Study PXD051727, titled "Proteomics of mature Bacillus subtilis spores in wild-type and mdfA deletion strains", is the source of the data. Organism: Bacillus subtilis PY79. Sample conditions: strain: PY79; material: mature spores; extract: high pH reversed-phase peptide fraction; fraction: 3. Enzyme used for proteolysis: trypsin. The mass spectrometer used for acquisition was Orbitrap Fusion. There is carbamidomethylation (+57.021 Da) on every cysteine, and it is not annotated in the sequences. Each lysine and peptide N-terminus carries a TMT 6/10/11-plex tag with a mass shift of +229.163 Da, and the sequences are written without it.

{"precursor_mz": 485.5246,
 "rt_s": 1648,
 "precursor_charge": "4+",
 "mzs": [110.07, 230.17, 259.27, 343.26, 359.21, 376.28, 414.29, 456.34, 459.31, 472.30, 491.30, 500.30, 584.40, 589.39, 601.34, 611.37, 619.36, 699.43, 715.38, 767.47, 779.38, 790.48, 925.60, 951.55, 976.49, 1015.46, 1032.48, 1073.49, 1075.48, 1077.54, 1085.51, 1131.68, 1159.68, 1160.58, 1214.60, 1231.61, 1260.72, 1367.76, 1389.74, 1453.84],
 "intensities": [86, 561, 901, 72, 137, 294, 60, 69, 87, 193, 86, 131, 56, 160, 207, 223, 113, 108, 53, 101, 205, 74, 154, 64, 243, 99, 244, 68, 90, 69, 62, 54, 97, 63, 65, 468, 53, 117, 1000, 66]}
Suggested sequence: ELENSKEQM(+15.99)K
Chance of being right: 0.90
Next best: none in contention
Chemical formula: C74[13C]12H146N17[15N]3O27S | Calculated monoisotopic mass: 1938.0701 Da | Explained intensity: 24% | Cleavages seen: 6 of 9 | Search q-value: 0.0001 | Measured neutral mass: 1938.069 Da | Residues whose order the peaks leave open: S5-K6, E7-M9
Fragment annotation: 376.28 y1, 359.21 b1, 472.30 b2, 601.34 b3, 715.38 b4, 1159.68 b6, 459.31 y2-CH4SO, 1131.68 a6, 230.17 tag ion